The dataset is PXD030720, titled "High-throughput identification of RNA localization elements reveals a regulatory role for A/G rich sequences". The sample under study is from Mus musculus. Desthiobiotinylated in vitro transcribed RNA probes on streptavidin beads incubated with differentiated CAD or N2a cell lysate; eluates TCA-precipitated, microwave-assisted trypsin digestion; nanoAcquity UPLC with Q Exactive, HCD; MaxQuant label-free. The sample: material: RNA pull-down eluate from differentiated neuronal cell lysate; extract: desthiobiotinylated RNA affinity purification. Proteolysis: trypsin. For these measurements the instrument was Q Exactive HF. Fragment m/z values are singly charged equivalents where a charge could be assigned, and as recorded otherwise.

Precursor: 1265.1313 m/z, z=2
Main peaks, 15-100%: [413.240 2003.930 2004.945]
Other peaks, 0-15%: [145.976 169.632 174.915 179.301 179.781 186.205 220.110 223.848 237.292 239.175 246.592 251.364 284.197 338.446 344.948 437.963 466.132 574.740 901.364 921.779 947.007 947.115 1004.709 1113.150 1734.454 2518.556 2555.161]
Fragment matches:
mz,ion
2003.930,y18
284.197,b3
413.240,b4
Peptide call: GLIEIPSLSEENEINDTEVNVSK (tentative)